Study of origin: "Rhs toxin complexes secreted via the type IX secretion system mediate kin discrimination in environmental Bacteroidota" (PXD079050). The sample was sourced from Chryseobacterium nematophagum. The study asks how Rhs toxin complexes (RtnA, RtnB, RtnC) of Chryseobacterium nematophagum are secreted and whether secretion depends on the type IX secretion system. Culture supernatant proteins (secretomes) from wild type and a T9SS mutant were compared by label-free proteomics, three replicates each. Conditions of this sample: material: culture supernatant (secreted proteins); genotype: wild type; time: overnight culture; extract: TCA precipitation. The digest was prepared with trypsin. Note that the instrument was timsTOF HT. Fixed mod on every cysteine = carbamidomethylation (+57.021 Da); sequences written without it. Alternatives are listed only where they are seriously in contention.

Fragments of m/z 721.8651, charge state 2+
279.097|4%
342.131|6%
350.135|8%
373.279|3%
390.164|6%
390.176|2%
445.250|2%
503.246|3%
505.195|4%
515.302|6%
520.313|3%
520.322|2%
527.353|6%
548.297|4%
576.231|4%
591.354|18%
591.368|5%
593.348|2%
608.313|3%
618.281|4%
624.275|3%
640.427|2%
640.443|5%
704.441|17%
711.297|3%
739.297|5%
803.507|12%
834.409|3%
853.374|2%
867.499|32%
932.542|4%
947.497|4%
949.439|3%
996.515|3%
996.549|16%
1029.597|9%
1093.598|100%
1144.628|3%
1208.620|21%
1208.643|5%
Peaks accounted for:
1093.598 y9
867.499 y7
1208.620 y10
591.354 y5
704.441 y6
996.549 y8
803.507 y7-CH4SO
1029.597 y9-CH4SO
350.135 b3
527.353 y5-CH4SO
390.164 int. PEY
342.131 int. DPE
640.443 y6-CH4SO
739.297 b6
279.097 int. YD
932.542 y8-CH4SO
505.195 int. YDPE
576.231 b5
1144.628 y10-CH4SO
520.313 y4
373.279 y3
711.297 a6
445.250 int. IAM(ox)L
Sequence: AYDPEYIAM(ox)LLK
Estimated probability: 99%
Next best: none found
Modifications: oxidation on M9
Chemical formula: C67H103N13O20S
Bond coverage: 8 of 11
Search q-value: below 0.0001
Source protein: T9SS C-terminal target domain-containing protein (D1632_11065, A0A3M7LF51)
Residues: 235-246
Taxon: Chryseobacterium nematophagum
Precursor neutral mass: 1441.716 Da
Order taken from the database: A1-Y2, L10-K12